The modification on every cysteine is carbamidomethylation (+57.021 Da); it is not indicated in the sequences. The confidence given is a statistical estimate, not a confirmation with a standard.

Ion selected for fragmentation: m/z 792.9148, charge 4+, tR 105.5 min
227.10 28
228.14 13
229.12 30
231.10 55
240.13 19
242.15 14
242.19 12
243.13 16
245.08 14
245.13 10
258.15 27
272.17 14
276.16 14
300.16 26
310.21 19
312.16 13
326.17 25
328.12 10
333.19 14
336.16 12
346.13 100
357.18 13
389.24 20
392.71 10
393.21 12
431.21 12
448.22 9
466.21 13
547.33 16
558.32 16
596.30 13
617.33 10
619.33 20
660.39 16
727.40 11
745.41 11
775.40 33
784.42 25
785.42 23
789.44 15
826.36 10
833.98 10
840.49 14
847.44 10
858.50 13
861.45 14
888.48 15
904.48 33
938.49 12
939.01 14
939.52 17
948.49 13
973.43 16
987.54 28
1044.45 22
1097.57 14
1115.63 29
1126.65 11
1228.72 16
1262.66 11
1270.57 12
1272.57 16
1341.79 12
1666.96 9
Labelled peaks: 276.16 is y2, 389.24 is y3, 745.41 is y6, 858.50 is y7, 987.54 is y8, 1115.63 is y9, 558.32 is y9++, 1228.72 is y10, 1341.79 is y11, 1666.96 is y14, 833.98 is y14++, 231.10 is b2, 346.13 is b3, 258.15 is y2-H2O, 727.40 is y6-H2O, 840.49 is y7-H2O, 328.12 is b3-H2O, 1270.57 is b12-H2O, 300.16 is int DIA, 312.16 is int VDP, 326.17 is int PEV, 357.18 is int ELN, 466.21 is int HNVD
Peptide matches:
  TEDIAFGATMHNVDPEVIIKELNEIIEK - 90%
Chemical formula: C140H226N34O47S | Theoretical neutral mass: 3167.6060 Da | Precursor mass error: +7.6 ppm | Explained intensity: 43% | Residues the ladder does not order: T1-E2, I4-D14, P15-V17, N23-I25, E27-K28

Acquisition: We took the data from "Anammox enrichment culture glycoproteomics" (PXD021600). The study covers Candidatus Kuenenia stuttgartensis and Candidatus Brocadia sapporoensis. The sample: material: enrichment culture biomass. Protease used: trypsin. Instrument = Q Exactive; fragmentation = HCD.